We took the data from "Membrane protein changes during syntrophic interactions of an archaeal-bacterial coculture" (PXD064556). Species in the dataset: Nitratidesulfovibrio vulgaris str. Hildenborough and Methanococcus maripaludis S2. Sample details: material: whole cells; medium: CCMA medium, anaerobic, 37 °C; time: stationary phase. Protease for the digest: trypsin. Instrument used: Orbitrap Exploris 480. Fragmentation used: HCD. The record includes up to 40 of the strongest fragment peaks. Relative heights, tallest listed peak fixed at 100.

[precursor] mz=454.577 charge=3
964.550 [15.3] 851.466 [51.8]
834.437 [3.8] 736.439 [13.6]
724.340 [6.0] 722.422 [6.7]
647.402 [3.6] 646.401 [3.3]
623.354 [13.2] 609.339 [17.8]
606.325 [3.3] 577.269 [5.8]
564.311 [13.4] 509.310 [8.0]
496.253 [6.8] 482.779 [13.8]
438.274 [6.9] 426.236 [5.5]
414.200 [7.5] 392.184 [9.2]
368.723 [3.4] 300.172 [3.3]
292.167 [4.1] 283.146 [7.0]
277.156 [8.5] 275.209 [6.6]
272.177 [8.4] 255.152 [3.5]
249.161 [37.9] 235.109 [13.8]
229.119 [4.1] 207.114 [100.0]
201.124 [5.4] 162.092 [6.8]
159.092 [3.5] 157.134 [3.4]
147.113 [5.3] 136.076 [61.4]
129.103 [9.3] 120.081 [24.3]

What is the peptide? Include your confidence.
SFYLDLNAYKK (very strong, 99%)

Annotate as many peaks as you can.
147.11 (y1), 275.21 (y2), 438.27 (y3), 509.31 (y4), 623.35 (y5), 736.44 (y6), 368.72 (y6++), 851.47 (y7), 426.24 (y7++), 964.55 (y8), 482.78 (y8++), 564.31 (y9++), 235.11 (b2), 129.10 (y1-H2O), 606.33 (y5-NH3), 834.44 (y7-NH3), 207.11 (a2), 201.12 (LD-CO internal), 229.12 (LD internal), 249.16 (YL-CO internal), 277.16 (YL internal), 292.17 (YK internal), 392.18 (YLD internal), 414.20 (DLNA internal), 120.08 (immonium F), 136.08 (immonium Y)

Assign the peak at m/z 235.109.
Peak at m/z 235.109, assigned b2: the first 2 residues (SF), charge 1+.

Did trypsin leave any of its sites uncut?
Uncut after K10; total 1.

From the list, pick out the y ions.
y1, y2, y3, y4, y5, y6, y7, y8 and y9.

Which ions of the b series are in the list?
b2.